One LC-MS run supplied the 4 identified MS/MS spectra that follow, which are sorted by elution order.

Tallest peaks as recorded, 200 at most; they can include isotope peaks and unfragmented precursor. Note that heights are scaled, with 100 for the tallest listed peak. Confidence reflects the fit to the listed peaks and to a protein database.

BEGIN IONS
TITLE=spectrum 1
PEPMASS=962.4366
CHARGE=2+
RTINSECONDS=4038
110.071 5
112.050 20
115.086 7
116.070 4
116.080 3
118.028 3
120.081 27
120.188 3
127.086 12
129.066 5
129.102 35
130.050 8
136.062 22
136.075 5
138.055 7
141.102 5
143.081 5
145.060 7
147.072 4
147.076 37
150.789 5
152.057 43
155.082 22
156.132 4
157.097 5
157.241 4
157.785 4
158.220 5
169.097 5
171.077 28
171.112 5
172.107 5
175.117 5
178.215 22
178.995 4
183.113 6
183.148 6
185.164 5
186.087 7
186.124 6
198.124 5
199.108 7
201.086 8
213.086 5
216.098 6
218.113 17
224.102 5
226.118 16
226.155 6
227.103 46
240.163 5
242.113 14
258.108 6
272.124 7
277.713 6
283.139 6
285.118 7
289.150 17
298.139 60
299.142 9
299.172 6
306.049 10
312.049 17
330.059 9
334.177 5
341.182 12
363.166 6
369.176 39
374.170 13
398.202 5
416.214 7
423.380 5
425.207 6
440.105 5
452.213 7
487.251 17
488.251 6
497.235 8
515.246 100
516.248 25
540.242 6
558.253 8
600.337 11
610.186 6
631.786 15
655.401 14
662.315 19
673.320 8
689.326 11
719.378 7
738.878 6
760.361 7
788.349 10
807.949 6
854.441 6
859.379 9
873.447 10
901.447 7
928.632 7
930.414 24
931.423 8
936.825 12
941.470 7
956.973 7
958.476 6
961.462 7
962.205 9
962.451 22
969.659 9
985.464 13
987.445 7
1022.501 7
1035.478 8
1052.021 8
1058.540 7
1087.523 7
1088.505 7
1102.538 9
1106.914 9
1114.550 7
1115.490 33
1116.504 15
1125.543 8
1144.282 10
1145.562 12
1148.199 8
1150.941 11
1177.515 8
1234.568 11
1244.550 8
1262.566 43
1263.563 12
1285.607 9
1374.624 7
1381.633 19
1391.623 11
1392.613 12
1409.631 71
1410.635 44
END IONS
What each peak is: 147.08 y1 +Q, 218.11 y2 +A, 289.15 y3 +A, 515.25 y5 +PE, 662.32 y6 +F, 673.32 b7, 788.35 b8 +D, 859.38 b9 +A, 930.41 b10 +A, 987.45 b11 +G, 1115.49 b12 +Q, 558.25 b12²⁺, 1262.57 b13 +F, 631.79 b13²⁺, 1409.63 b14 +F, 129.07 y1-H2O, 130.05 y1-NH3, 201.09 y2-NH3, 272.12 y3-NH3, 497.24 y5-H2O, 1244.55 b13-H2O, 1391.62 b14-H2O, 1392.61 b14-NH3, 1234.57 a13, 1381.63 a14, 258.11 int(DAA), 298.14 int(PEA), 369.18 int(PEAA), 374.17 int(FPE), 120.08 F immonium, 299.14 int(PEA) isotope, 516.25 y5 isotope, 931.42 b10 isotope, 1263.56 b13 isotope, 1410.64 b14 isotope
Peptide: KLSGGDDDAAGQFFPEAAQ
ID confidence: 99%
Chemical formula: C83H122N22O31
Protein: Annexin A6 (ANXA6, P08133)
Protein's organism: Homo sapiens

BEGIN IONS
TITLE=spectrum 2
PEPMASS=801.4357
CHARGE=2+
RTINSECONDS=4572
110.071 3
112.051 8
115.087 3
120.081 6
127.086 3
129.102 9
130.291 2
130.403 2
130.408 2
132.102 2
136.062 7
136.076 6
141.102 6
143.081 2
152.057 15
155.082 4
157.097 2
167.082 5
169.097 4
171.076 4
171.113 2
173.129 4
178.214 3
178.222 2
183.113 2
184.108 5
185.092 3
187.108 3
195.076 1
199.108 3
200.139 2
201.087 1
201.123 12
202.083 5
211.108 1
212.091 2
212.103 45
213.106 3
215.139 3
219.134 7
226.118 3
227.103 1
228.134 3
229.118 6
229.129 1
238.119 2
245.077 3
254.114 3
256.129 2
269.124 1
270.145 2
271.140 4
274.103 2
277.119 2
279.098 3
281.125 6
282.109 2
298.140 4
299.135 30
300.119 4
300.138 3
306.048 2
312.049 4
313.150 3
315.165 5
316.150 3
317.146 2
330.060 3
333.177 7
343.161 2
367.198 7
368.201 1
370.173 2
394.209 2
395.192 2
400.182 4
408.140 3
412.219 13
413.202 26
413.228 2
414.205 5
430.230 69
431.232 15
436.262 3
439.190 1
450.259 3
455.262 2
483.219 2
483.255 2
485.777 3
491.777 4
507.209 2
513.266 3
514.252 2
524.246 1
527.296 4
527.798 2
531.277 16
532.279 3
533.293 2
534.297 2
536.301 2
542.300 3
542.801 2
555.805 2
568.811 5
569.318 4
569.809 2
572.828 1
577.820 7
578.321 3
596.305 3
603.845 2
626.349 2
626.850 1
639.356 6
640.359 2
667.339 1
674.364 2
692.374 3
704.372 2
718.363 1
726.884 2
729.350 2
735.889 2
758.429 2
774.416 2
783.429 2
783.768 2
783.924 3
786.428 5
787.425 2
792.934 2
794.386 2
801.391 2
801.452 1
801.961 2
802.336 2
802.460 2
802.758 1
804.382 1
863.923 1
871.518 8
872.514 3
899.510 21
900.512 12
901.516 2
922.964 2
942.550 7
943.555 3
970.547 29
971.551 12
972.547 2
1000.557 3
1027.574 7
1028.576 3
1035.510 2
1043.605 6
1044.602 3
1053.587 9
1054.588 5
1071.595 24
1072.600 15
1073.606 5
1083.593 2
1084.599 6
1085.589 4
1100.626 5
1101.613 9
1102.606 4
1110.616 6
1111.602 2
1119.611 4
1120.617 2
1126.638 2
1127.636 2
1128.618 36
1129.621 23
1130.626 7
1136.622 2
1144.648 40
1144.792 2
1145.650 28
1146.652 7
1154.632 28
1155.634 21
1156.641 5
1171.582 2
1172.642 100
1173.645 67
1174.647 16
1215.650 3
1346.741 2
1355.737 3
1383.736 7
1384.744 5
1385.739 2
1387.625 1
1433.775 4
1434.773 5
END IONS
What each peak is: 132.10 y1 +L, 219.13 y2 +S, 333.18 y3 +N, 430.23 y4 +P, 531.28 y5 +T, 1119.61 y10, 1346.74 y12 +NL, 1433.78 y13 +S, 169.10 b2 +AP, 256.13 b3 +S, 370.17 b4 +N, 483.26 b5 +L, 639.36 b6 +R, 786.43 b7 +F, 899.51 b8 +L, 450.26 b8²⁺, 970.55 b9 +A, 485.78 b9²⁺, 1071.60 b10 +T, 536.30 b10²⁺, 1172.64 b11 +T, 1383.74 b13 +PN, 692.37 b13²⁺, 735.89 b14²⁺ +S, 201.12 y2-H2O, 315.17 y3-H2O, 316.15 y3-NH3, 412.22 y4-H2O, 413.20 y4-NH3, 513.27 y5-H2O, 514.25 y5-NH3, 1101.61 y10-H2O, 238.12 b3-H2O, 1053.59 b10-H2O, 527.30 b10-H2O²⁺, 1154.63 b11-H2O, 577.82 b11-H2O²⁺, 626.35 b12-H2O²⁺, 726.88 b14-H2O²⁺, 141.10 a2, 228.13 a3, 455.26 a5, 758.43 a7, 871.52 a8, 942.55 a9, 1043.61 a10, 1144.65 a11, 1355.74 a13, 157.10 int(PS-CO), 167.08 int(PS-H2O), 171.11 int(TP-CO), 184.11 int(PN-CO), 185.09 int(PS), 199.11 int(TP), 202.08 int(SN), 212.10 int(PN), 281.13 int(PSN-H2O), 299.14 int(PSN), 313.15 int(TPN), 400.18 int(TPNS), 120.08 F immonium, 213.11 int(PN) isotope, 300.14 int(PSN) isotope, 414.21 y4-NH3 isotope, 431.23 y4 isotope, 527.80 b10-H2O²⁺ isotope, 532.28 y5 isotope, 578.32 b11-H2O²⁺ isotope, 626.85 b12-H2O²⁺ isotope, 640.36 b6 isotope, 787.43 b7 isotope, 872.51 a8 isotope, 900.51 b8 isotope, 901.52 b8 2nd isotope, 943.56 a9 isotope, 971.55 b9 isotope, 972.55 b9 2nd isotope, 1044.60 a10 isotope, 1054.59 b10-H2O isotope, 1072.60 b10 isotope, 1073.61 b10 2nd isotope, 1120.62 y10 isotope, 1145.65 a11 isotope, 1146.65 a11 2nd isotope, 1155.63 b11-H2O isotope, 1156.64 b11-H2O 2nd isotope, 1173.65 b11 isotope, 1174.65 b11 2nd isotope, 1384.74 b13 isotope, 1385.74 b13 2nd isotope, 1434.77 y13 isotope
Peptide: APSNLRFLATTPNSL
ID confidence: 99%
Chemical formula: C71H116N20O22
Protein: Fibronectin (FN1, P02751)
Protein's organism: Homo sapiens

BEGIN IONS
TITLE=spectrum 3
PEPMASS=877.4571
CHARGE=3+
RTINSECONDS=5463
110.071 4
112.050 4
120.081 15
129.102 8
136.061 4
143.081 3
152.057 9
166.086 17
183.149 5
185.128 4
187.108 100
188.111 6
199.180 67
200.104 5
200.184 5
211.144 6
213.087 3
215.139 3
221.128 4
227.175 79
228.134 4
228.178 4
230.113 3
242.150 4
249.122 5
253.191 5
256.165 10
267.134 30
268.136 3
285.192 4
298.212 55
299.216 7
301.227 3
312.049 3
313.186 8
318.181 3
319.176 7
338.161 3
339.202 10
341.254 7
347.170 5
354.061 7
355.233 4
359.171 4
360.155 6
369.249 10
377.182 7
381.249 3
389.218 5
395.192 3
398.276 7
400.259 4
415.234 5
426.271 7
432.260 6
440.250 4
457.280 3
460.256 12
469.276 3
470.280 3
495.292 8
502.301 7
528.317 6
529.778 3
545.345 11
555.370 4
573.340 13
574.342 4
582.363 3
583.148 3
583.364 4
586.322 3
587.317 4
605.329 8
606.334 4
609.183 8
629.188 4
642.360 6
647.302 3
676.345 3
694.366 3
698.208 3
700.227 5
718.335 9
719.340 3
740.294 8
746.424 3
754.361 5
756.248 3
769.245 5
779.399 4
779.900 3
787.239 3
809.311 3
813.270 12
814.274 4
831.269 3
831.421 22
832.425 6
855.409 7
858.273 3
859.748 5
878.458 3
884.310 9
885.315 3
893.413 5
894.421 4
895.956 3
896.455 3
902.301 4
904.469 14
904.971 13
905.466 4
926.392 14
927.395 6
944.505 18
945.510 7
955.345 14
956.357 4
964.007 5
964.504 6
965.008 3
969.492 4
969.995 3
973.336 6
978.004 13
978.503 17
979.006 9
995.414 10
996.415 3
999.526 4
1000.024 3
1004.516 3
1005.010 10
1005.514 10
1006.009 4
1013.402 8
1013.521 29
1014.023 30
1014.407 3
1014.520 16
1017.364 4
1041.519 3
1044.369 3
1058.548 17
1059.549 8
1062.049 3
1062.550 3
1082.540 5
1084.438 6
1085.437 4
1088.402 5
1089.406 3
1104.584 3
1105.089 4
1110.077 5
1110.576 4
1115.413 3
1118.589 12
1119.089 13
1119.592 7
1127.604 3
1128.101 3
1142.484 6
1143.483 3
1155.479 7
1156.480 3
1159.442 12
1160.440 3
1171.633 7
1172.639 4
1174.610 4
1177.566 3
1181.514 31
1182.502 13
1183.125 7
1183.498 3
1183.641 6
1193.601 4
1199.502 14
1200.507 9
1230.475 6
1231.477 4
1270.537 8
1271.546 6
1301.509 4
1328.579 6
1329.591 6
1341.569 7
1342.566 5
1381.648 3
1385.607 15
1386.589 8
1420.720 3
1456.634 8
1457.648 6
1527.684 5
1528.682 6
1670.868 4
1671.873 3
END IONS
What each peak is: 166.09 y1 +F, 267.13 y2 +T, 395.19 y3 +Q, 605.33 y5 +PL, 647.30 b6, 718.34 b7 +A, 831.42 b8 +L, 944.51 b9 +L, 1058.55 b10 +N, 529.78 b10²⁺, 1171.63 b11 +I, 586.32 b11²⁺, 779.40 b15²⁺, 1670.87 b16 +I, 904.47 b17²⁺ +H, 978.00 b18²⁺ +F, 1013.52 b19²⁺ +A, 1062.05 b20²⁺ +P, 1118.59 b21²⁺ +L, 249.12 y2-H2O, 377.18 y3-H2O, 587.32 y5-H2O, 143.08 b3-H2O²⁺, 1041.52 b10-NH3, 895.96 b17-NH3²⁺, 969.49 b18-NH3²⁺, 1004.52 b19-H2O²⁺, 1005.01 b19-NH3²⁺, 1110.08 b21-NH3²⁺, 298.21 int(ALL), 339.20 int(PLQ), 440.25 int(PLQT), 110.07 H immonium, 120.08 F immonium, 268.14 y2 isotope, 299.22 int(ALL) isotope, 606.33 y5 isotope, 719.34 b7 isotope, 779.90 b15²⁺ isotope, 832.43 b8 isotope, 896.46 b17-NH3²⁺ isotope, 904.97 b17²⁺ isotope, 905.47 b17²⁺ 2nd isotope, 945.51 b9 isotope, 970.00 b18-NH3²⁺ isotope, 978.50 b18²⁺ isotope, 979.01 b18²⁺ 2nd isotope, 1005.51 b19-NH3²⁺ isotope, 1006.01 b19-NH3²⁺ 2nd isotope, 1014.02 b19²⁺ isotope, 1014.52 b19²⁺ 2nd isotope, 1059.55 b10 isotope, 1062.55 b20²⁺ isotope, 1110.58 b21-NH3²⁺ isotope, 1119.09 b21²⁺ isotope, 1119.59 b21²⁺ 2nd isotope, 1172.64 b11 isotope, 1671.87 b16 isotope
Peptide: KSSQSEALLNITNNGIHFAPLQTF
ID confidence: 99%
Chemical formula: C117H184N32O37
Protein: Short/branched chain specific acyl-CoA dehydrogenase, mitochondrial (ACADSB, P45954)
Protein's organism: Homo sapiens

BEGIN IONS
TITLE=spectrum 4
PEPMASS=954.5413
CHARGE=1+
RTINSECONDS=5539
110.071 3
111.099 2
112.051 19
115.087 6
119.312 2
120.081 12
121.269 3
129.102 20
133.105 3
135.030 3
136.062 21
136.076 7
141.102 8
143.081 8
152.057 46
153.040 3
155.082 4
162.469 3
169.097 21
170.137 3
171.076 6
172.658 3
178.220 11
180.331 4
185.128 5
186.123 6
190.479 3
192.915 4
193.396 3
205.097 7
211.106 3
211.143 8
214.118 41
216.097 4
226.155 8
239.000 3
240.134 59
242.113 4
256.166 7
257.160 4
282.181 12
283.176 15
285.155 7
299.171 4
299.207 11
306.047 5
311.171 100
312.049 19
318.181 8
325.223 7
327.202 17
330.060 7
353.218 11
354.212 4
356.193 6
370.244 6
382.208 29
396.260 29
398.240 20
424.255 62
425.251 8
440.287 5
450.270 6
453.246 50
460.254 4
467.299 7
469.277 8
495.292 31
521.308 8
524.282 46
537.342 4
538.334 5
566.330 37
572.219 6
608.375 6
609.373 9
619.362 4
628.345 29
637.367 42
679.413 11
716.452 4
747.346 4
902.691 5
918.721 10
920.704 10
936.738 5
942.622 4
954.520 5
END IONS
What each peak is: 205.10 y1 +W, 318.18 y2 +L, 460.25 y4 +AA, 628.35 y6 +PA, 143.08 b2 +AA, 214.12 b3 +A, 327.20 b4 +L, 424.26 b5 +P, 495.29 b6 +A, 566.33 b7 +A, 637.37 b8 +A, 619.36 b8-H2O, 115.09 a2, 186.12 a3, 299.21 a4, 396.26 a5, 467.30 a6, 538.33 a7, 609.37 a8, 240.13 int(PAA), 256.17 int(AAL), 282.18 int(ALP), 311.17 int(PAAA), 353.22 int(AALP)
Peptide: AAALPAAALW
ID confidence: 99%
Chemical formula: C46H71N11O11
Protein: Antigen peptide transporter 1 (TAP1, Q03518)
Protein's organism: Homo sapiens

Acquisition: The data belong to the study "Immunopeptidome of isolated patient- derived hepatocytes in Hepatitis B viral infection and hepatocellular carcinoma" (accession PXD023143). organism=Homo sapiens. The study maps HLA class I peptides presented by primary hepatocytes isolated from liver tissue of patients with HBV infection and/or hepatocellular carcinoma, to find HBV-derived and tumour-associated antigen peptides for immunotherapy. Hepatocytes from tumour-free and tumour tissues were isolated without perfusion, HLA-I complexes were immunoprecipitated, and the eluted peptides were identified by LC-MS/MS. Recorded for this sample: extract: HLA-I bound peptides (immunoprecipitation). Peptides analyzed as is, no protease digest. The spectra come from Orbitrap Fusion Lumos, and fragmentation was by HCD.